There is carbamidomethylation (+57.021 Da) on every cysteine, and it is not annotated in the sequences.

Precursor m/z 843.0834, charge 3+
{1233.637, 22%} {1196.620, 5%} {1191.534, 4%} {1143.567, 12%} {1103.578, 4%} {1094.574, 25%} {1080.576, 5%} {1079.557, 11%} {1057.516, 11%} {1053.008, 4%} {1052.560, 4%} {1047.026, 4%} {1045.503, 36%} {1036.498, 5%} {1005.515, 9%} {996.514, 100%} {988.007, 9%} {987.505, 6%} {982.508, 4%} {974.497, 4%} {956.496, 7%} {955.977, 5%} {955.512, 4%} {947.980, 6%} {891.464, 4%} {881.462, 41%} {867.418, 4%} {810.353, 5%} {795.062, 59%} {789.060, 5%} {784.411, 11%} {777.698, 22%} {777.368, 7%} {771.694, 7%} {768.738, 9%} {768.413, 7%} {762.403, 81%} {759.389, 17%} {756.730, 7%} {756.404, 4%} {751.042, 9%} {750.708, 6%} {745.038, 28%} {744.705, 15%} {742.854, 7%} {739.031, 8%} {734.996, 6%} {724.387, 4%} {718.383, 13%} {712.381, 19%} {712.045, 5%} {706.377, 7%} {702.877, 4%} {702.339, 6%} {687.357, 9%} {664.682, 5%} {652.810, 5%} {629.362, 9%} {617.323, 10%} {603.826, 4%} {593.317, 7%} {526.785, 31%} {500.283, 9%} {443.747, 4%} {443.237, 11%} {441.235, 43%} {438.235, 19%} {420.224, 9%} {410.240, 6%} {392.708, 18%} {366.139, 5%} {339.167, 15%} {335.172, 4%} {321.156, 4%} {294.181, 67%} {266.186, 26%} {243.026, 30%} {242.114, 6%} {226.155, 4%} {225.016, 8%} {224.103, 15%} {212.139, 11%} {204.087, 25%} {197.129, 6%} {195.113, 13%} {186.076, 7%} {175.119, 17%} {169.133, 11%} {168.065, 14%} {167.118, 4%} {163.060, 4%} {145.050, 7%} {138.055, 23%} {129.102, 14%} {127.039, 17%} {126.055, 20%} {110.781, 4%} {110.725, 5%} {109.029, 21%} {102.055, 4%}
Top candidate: GSPPVPGGPRQPS(+79.97)PGPTPPPFPGNR (prob. 99%)
Modified residues: phosphorylation on S13 | Precursor error: +4.5 ppm | Matched intensity: 44% | Backbone bonds with an ion: 12 of 24 | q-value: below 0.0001 | Protein's organism: Homo sapiens | Stretches of unproven order: G1-S2, P6-S13, P14-G15, P20-F21, P22-N24
Fragment matches: 175.119 y1, 224.103 b3-H2O, 242.114 b3, 294.181 int. PPV, 321.156 b4-H2O, 339.167 b4, 392.708 y7++, 410.240 a5, 420.224 b5-H2O, 438.235 b5, 441.235 y8++, 443.237 y4, 593.317 int. PGGPRQ, 617.323 y12++, 687.357 y6, 784.411 y7, 795.062 y23+++, 881.462 y8, 947.980 y19-H3PO4++, 982.508 y9, 996.514 y20-H3PO4++, 1036.498 y20-H2O++, 1045.503 y20++, 1079.557 y10, 1094.574 y22-H3PO4++, 1143.567 y22++, 1196.620 b13-H3PO4, 1233.637 y12

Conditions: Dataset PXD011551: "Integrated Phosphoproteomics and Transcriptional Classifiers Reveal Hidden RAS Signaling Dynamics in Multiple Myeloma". The biological source of the sample is Homo sapiens. Sample conditions: health: multiple myeloma; strain: MM.1S; extract: phosphopeptide enrichment (Fe3+-IMAC). Digest: trypsin. Precursors were fragmented using HCD; instrument: Q Exactive Plus.